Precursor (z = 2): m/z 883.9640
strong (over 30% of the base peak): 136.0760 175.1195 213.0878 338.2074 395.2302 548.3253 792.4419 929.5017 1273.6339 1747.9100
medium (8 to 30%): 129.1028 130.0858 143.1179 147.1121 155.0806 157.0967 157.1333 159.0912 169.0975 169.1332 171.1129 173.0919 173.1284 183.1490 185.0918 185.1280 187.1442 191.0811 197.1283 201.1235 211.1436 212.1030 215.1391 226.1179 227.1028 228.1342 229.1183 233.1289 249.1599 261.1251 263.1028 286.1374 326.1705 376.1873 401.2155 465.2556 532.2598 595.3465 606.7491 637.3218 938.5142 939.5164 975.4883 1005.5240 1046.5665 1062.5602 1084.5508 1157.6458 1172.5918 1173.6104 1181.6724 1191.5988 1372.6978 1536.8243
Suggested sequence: [Gln->pyro-Glu]-QILGVTGADHPFPLYR
Assignment confidence: high, 99%
Mods: cyclisation to pyroglutamate on the N-terminus
Error: -1.0 ppm
Cleavages seen: 8 of 15
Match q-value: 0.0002
Protein match: adenosine deaminase (SRIMR7_35435, A0ABY3ZAV9)
Residues: 414-429
Labelled peaks:
- 129.1028: internal GV-CO
- 136.0760: Imm-Y
- 143.1179: internal LG-CO
- 157.0967: internal GV
- 171.1129: internal LG
- 173.1284: internal VT-CO
- 175.1195: y(1)
- 183.1490: internal PL-CO
- 197.1283: a(2)
- 201.1235: internal VT
- 211.1436: internal PL
- 338.2074: b(3)
- 395.2302: b(4)
- 548.3253: y(4)
- 595.3465: b(6)
- 637.3218: y(11)^2+
- 792.4419: y(6)
- 929.5017: y(7)
- 975.4883: b(10)
- 1172.5918: y(10)
- 1273.6339: y(11)
- 1372.6978: y(12)

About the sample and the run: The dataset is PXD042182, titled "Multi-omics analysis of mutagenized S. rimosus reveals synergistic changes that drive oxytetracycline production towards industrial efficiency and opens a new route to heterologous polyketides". Sample origin: Streptomyces rimosus subsp. rimosus. Digestion protease: trypsin. Instrument of acquisition: Q Exactive HF. The peak lists were processed by MaxQuant, which moves fragments of known charge to their 1+ m/z.